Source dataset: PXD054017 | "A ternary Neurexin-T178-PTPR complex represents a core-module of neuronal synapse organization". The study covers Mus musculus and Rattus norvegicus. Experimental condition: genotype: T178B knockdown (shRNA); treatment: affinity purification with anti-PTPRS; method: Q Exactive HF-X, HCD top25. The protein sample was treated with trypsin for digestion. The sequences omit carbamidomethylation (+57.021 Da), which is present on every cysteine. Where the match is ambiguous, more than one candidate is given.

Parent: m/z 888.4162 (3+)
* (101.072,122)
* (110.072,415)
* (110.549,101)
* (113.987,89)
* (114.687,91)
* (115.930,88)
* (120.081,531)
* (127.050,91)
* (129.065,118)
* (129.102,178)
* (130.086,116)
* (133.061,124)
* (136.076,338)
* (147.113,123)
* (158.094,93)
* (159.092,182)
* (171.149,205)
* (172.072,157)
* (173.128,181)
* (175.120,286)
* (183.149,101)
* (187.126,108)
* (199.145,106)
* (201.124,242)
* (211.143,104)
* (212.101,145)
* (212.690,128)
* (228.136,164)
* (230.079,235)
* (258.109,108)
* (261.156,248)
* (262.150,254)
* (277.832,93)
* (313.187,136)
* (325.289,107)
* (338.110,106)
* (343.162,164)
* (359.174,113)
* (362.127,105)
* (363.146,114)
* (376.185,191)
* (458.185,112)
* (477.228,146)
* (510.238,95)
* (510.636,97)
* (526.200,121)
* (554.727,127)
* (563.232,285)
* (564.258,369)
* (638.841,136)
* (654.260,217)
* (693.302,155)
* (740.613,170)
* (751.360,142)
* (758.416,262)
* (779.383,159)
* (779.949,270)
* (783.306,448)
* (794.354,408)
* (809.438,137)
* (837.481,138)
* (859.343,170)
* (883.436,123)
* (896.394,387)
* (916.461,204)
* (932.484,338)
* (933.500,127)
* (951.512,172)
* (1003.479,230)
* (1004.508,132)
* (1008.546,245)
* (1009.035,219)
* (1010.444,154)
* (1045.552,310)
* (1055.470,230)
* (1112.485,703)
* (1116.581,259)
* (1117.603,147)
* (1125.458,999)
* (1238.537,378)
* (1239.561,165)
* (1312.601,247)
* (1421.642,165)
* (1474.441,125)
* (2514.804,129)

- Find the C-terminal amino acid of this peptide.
  Residue: lysine (K).

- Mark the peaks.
  101.072,imm Q
110.072,imm H
120.081,imm F
129.102,y1-H2O
130.086,y1-NH3
136.076,imm Y
147.113,y1
172.072,int GN
173.128,int LS-CO
201.124,int LS
228.136,int LN
230.079,int ND
258.109,int QE
261.156,y3
343.162,int LND
363.146,b3
376.185,y4
477.228,y5
526.200,b4
554.727,b9-NH3^2
563.232,b9^2
564.258,y6
654.260,b5
693.302,y7
783.306,b6
794.354,y8
896.394,b7
1010.444,b8
1055.470,y10
1112.485,y11
1125.458,b9
1238.537,b10
1312.601,y13
1421.642,b12-NH3

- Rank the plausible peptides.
  1. [Gln->pyro-Glu]-QNHYQELNDILSLGNFTESTDGGK [almost certain, 99%]